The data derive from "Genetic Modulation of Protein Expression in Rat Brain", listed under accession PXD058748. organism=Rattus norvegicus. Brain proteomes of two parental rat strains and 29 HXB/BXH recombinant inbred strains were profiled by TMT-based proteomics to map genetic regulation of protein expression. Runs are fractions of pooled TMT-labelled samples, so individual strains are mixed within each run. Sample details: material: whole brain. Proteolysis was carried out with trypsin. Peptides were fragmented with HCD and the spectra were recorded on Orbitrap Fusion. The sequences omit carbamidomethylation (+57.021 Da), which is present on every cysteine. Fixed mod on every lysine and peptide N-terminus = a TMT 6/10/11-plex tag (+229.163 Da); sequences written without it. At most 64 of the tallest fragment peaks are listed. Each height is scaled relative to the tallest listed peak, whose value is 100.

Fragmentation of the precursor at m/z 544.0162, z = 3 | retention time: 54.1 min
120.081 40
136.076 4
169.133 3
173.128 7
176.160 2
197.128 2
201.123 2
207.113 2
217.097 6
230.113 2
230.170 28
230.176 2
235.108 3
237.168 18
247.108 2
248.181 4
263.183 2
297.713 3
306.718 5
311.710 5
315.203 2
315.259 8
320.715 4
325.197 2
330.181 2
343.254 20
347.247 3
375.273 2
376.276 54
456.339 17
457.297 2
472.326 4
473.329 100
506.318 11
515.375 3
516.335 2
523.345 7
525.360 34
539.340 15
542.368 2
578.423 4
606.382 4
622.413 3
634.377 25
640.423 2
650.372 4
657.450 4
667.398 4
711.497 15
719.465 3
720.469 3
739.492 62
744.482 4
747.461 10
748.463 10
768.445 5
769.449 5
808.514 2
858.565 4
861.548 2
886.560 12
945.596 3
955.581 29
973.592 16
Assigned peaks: y1 +K = 376.276, y2 +P = 473.329, y2++ = 237.168, y4 +IA = 657.450, y5 +S = 744.482, b1 +L = 343.254, b2 +L = 456.339, b4 +SP = 640.423, b5 +V = 739.492, b6 +F = 886.560, b7 +S = 973.592, y4-NH3++ = 320.715, b3-H2O = 525.360, b4-H2O = 622.413, b7-H2O = 955.581, a1 = 315.259, a3 = 515.375, a5 = 711.497, a6 = 858.565, a7 = 945.596, internal PV-CO = 169.133, internal LS-CO = 173.128, internal PV = 197.128, internal LS = 201.123, internal FS-CO = 207.113, internal FS-H2O = 217.097, internal FS = 235.108, imm(F) = 120.081, whole tag = 230.170
Plausible peptides:
1. LLSPVFSIAPK - 0.99
Mods: only the fixed ones
Molecular formula: C73[13C]8H134N14[15N]2O18
Error: -0.2 ppm
Backbone bonds with an ion: 8 of 10
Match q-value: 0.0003
Further peaks fit a co-eluting peptide: LYQLLTQYK, 3+, precursor 543.33. Ions: b2 = 506.318, y2 = 539.340, b3 = 634.377, y3 = 667.398, b4 = 747.461, y4 = 768.445